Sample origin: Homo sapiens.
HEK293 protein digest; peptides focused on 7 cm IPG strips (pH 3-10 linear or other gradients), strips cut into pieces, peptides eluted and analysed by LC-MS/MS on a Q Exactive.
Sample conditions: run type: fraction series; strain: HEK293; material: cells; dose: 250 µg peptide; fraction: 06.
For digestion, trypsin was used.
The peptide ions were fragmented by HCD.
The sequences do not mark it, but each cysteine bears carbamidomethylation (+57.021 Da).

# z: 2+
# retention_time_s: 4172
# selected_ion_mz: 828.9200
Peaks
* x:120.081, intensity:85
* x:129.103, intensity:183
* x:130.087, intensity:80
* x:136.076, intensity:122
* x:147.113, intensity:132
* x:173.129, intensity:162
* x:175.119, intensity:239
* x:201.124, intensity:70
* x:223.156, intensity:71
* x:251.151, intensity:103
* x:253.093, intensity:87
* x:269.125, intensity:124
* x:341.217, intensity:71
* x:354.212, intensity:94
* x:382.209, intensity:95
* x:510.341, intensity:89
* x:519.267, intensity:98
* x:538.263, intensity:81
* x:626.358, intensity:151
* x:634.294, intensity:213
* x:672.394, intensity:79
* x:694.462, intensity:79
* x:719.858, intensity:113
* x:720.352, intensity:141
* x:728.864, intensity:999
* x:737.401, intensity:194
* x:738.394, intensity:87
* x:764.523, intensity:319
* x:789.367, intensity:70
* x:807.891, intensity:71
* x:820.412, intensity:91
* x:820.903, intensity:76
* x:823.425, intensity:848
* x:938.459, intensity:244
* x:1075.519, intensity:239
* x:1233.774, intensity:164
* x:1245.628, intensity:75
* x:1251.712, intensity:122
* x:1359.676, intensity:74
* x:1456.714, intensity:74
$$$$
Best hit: SIPNGLHDPSSTYIR (very strong, 99%)
Mods: none; Formula: C72H113N21O24; Bond coverage: 7 of 14; Protein: Coiled-coil domain-containing protein 85C (CCDC85C, A6NKD9); Neutral mass: 1655.825 Da
Assigned peaks: 136.08 imm(Y) | 173.13 a2 | 175.12 y1 | 201.12 b2 | 223.16 int. LH-CO | 251.15 int. LH | 253.09 int. HD | 269.13 int. PNG | 382.21 int. IPNG | 519.27 int. PNGLH | 538.26 y9^2 | 634.29 int. PNGLHD | 719.86 y13-H2O^2 | 720.35 y13-NH3^2 | 728.86 y13^2 | 820.41 precursor-NH3^2 | 823.43 y7 | 938.46 y8 | 1075.52 y9 | 1245.63 y11 | 1359.68 y12 | 1456.71 y13